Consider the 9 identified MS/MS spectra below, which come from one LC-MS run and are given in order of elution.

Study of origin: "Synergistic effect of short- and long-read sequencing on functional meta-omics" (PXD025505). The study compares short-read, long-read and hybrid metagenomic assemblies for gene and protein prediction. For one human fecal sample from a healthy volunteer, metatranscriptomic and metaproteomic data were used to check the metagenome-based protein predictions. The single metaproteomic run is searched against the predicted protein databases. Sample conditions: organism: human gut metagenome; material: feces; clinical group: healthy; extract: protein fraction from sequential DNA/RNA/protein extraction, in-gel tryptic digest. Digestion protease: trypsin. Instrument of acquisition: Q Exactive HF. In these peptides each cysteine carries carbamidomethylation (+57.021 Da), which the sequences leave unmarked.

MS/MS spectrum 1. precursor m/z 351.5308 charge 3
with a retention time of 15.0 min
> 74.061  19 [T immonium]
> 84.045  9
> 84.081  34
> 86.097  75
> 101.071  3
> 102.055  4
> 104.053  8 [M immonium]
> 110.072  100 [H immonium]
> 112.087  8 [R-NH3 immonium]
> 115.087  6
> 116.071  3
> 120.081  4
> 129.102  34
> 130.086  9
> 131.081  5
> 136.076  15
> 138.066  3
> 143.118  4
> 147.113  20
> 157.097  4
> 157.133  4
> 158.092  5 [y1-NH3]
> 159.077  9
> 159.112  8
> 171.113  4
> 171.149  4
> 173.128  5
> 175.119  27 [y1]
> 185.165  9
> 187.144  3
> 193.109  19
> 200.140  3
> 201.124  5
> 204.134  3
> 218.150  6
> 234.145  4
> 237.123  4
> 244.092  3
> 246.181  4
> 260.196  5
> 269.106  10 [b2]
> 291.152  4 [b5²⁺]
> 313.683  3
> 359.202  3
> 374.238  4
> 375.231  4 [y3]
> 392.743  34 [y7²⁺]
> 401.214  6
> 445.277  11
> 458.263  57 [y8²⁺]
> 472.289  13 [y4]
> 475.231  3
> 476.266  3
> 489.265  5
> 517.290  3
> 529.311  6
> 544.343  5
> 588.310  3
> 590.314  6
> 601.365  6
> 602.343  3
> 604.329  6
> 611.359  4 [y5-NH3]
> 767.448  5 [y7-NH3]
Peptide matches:
1. HMGVRPTVR, confident

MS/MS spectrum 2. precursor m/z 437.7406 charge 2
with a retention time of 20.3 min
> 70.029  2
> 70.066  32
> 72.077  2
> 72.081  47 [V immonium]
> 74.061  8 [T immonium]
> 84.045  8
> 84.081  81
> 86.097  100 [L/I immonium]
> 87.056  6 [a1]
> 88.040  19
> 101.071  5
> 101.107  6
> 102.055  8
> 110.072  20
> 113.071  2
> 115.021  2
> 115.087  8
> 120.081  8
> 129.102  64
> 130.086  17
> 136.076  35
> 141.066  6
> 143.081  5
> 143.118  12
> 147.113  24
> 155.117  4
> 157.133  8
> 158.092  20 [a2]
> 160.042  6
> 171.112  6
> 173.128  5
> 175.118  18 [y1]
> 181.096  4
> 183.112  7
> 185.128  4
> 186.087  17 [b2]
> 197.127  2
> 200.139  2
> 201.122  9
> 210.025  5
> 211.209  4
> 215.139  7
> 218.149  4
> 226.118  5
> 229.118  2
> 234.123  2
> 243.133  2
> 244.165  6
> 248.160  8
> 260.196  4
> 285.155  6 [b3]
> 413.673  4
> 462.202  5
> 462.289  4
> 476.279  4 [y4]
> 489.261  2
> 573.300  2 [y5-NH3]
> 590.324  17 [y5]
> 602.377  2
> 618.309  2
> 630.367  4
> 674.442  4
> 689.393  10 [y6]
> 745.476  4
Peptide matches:
1. NAVNSLTR, probable

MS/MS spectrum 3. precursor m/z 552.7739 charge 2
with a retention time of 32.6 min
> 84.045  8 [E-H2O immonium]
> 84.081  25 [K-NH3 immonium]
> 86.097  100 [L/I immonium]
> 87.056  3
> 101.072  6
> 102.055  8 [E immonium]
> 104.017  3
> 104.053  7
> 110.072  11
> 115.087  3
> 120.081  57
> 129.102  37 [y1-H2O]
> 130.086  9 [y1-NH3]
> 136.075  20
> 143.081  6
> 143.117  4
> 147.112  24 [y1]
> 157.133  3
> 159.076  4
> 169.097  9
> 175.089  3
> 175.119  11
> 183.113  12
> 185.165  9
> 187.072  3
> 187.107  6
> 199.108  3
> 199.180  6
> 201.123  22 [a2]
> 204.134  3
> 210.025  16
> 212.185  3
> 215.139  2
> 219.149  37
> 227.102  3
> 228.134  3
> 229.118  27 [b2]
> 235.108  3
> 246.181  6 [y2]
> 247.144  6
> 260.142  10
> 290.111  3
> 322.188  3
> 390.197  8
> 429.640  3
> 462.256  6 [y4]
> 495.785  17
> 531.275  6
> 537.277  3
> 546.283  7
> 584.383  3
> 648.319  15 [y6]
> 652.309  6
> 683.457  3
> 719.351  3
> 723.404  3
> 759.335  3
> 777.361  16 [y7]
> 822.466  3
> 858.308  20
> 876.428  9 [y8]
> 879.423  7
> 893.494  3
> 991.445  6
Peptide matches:
1. LDVEADSEVK, confident

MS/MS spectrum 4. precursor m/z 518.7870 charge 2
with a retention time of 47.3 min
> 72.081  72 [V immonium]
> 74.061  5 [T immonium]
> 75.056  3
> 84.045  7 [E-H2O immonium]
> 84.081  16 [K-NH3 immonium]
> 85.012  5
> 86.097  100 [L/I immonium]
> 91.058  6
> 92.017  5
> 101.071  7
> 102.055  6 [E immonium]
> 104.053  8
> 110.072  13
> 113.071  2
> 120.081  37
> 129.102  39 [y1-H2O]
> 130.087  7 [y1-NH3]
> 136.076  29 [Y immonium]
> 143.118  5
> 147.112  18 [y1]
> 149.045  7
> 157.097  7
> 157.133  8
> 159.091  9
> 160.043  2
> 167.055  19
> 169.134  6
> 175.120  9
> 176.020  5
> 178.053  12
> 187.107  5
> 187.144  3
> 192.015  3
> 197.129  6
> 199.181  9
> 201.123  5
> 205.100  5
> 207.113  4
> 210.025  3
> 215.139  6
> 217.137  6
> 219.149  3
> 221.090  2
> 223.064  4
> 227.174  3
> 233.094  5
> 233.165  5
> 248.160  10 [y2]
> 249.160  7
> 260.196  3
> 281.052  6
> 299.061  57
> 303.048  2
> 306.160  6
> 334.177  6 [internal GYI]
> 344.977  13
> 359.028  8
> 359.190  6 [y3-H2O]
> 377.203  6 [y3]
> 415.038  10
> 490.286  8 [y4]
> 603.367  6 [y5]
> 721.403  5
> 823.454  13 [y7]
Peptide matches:
1. GGVGYILETK, confident

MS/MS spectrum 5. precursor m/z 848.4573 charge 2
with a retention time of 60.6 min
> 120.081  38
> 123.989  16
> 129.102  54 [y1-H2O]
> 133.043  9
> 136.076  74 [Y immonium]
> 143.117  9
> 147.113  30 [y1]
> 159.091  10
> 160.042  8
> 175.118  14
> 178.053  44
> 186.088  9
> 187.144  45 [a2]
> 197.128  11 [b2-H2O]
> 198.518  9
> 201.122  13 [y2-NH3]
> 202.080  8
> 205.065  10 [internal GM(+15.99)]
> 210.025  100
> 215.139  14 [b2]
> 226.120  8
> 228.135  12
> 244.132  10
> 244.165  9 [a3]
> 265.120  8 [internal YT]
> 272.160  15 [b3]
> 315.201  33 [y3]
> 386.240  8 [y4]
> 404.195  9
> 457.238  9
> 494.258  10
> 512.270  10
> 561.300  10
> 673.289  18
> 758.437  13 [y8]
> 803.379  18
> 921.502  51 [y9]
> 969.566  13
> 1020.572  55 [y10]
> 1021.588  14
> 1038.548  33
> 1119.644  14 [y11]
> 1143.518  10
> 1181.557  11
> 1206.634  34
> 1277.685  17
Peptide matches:
1. TLGM(+15.99)ASVVYTLGTAPAK, confident

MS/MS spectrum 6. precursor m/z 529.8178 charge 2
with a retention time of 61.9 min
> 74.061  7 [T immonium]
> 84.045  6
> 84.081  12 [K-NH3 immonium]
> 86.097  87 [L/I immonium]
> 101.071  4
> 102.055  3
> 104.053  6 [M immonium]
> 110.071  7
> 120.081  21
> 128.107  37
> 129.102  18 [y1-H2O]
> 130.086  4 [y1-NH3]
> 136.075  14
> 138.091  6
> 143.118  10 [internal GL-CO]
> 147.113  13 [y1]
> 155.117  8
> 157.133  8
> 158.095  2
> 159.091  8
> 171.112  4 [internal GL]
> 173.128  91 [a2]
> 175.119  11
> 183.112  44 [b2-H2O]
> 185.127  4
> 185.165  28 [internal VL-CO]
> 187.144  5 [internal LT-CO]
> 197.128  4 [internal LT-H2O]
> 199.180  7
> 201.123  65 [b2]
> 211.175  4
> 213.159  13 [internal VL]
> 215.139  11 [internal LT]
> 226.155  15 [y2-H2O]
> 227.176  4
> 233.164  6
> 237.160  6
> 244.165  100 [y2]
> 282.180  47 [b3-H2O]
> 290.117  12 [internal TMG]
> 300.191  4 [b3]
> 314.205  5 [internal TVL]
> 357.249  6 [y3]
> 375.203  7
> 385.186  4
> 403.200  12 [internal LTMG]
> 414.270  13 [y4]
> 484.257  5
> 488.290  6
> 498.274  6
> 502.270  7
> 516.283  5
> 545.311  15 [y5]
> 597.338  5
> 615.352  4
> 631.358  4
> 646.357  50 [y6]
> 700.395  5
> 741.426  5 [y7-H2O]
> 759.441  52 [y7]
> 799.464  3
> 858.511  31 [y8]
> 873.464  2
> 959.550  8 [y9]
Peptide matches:
1. VTVLTMGLPK, confident

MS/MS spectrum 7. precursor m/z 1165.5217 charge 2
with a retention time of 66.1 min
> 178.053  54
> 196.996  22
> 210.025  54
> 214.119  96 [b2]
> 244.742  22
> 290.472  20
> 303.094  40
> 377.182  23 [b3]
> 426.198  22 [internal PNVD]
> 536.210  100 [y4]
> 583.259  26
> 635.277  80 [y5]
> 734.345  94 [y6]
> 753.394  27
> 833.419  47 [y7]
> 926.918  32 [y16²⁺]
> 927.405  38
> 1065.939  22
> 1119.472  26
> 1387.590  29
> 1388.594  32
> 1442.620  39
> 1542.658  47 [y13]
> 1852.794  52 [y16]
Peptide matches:
1. VNYTPNVDCGDYVVVVNCDK, probable

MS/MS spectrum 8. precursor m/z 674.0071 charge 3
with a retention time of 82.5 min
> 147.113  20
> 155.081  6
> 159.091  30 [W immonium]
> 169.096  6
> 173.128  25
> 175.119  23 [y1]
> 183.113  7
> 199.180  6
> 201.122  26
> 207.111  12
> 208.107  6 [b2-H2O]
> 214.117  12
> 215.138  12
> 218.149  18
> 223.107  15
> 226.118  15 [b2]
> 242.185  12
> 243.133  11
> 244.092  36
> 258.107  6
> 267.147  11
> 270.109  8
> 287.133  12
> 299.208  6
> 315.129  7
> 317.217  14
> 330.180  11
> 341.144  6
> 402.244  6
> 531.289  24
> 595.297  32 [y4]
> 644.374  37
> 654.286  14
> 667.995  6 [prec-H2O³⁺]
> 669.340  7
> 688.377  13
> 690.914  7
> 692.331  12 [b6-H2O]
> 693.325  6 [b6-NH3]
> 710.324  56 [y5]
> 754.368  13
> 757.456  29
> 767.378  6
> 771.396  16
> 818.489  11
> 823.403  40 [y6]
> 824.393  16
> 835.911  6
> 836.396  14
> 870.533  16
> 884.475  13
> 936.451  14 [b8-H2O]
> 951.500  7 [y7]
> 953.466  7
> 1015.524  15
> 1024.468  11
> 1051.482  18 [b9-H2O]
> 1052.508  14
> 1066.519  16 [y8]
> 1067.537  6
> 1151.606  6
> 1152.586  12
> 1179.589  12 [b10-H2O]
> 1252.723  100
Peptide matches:
1. QPLNQEMLDKIDAYWR, probable

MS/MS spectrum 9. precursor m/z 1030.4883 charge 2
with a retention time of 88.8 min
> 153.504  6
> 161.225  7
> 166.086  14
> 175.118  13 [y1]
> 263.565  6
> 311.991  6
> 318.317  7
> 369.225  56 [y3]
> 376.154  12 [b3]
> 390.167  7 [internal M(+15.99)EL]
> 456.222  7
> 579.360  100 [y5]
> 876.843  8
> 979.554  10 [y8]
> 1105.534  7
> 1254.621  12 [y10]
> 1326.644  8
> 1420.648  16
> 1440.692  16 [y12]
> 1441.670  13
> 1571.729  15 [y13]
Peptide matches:
1. VM(+15.99)ELMDACDTWIPLPPR, confident